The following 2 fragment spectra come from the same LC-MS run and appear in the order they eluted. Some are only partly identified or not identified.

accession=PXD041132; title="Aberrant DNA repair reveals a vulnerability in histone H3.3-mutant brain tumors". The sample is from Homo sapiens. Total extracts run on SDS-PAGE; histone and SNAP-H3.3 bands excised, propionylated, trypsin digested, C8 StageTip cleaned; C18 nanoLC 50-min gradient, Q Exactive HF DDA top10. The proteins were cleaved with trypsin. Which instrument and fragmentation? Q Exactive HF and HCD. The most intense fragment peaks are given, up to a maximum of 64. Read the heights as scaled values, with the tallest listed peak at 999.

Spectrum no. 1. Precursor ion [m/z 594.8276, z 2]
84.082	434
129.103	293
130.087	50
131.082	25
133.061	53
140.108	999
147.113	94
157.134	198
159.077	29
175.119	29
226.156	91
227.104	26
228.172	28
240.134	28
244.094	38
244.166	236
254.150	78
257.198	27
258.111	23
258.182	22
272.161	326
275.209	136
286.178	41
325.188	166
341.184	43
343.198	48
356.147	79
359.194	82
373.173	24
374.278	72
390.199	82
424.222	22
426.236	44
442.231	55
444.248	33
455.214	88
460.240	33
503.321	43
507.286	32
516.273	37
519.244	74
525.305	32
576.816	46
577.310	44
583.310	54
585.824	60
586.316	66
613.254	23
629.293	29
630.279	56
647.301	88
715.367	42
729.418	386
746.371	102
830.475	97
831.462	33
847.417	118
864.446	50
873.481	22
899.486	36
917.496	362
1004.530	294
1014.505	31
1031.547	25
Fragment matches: 84.082 -> immonium K-NH3; 129.103 -> y1-H2O; 130.087 -> y1-NH3; 147.113 -> y1; 157.134 -> a1; 227.104 -> internal PE; 228.172 -> internal VK; 244.166 -> a2; 254.150 -> b2-H2O; 257.198 -> y2-H2O; 258.182 -> y2-NH3; 272.161 -> b2; 275.209 -> y2; 341.184 -> b3-H2O; 356.147 -> internal PEE; 359.194 -> b3; 373.173 -> internal SSTP; 374.278 -> y3; 442.231 -> b4-H2O; 455.214 -> internal PEEV; 460.240 -> b4; 503.321 -> y4; 583.310 -> internal PEEVK; 585.824 -> prec-H2O++; 586.316 -> prec-NH3++; 729.418 -> y6; 899.486 -> y8-H2O; 917.496 -> y8; 1004.530 -> y9
Assignment: K(+56.03)SSTPEEVKK, 85%

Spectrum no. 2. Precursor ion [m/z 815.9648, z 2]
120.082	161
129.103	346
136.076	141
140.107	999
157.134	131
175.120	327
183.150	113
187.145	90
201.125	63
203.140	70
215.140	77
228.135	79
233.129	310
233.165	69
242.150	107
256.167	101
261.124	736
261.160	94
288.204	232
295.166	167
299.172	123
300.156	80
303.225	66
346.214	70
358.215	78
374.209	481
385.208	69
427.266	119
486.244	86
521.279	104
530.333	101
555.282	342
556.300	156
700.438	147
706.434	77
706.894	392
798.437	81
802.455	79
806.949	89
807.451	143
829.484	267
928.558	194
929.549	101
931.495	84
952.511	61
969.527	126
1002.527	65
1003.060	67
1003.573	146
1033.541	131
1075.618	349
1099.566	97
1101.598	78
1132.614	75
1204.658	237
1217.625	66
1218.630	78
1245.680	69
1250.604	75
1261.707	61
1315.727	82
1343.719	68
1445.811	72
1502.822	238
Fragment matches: 120.082 -> immonium F; 175.120 -> y1; 288.204 -> y2; 299.172 -> internal GGK(+56.03); 300.156 -> internal VEA; 427.266 -> b4; 530.333 -> y4; 556.300 -> b5; 700.438 -> y6; 802.455 -> b7; 806.949 -> prec-H2O++; 807.451 -> prec-NH3++; 829.484 -> y7; 928.558 -> y8; 931.495 -> b8; 1002.527 -> b9; 1075.618 -> y9; 1101.598 -> b10; 1204.658 -> y10; 1315.727 -> a12; 1343.719 -> b12; 1445.811 -> y12; 1502.822 -> y13
Assignment: KGGK(+56.03)EFVEAVLELR, 80%